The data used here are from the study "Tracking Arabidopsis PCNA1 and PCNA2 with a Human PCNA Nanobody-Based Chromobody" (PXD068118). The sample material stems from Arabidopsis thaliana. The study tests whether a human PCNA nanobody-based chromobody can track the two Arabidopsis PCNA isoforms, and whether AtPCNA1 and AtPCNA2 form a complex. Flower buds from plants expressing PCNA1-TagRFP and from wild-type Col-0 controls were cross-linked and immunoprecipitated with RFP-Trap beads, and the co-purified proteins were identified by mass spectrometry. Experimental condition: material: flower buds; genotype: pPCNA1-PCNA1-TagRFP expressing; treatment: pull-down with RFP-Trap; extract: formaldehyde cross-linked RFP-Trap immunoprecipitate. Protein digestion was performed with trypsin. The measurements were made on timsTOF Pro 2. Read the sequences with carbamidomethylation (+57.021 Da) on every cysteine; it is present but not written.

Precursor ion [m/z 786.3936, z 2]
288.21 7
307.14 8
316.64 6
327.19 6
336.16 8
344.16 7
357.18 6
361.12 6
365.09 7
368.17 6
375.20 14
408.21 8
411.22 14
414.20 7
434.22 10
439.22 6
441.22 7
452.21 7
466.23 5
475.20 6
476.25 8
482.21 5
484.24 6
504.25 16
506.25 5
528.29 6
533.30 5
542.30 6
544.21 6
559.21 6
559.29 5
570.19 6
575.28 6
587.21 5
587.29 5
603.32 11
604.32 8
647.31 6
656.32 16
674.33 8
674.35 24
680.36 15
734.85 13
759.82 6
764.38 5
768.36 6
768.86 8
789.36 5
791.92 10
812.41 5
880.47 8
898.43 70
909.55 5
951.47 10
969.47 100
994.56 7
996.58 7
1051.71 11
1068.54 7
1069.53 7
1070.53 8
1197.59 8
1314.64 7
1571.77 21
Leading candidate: FLNEVASMFVEASK - confident
Mods: none
Chemical formula: C71H110N16O22S
Intensity explained: 53%
Bond coverage: 8 of 13
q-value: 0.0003
Neutral mass: 1570.773 Da
Stretches of unproven order: F1-L2, S7-M8, E11-K14
Explained peaks: 357.18 is internal LNE, 375.20 is b3, 434.22 is y4, 441.22 is y8-NH3++, 476.25 is a4, 504.25 is b4, 533.30 is y5, 603.32 is b5, 647.31 is y12-H2O++, 656.32 is y12++, 674.35 is b6, 680.36 is y6, 898.43 is y8, 951.47 is y9-H2O, 969.47 is y9, 1068.54 is y10, 1197.59 is y11, 1571.77 is precursor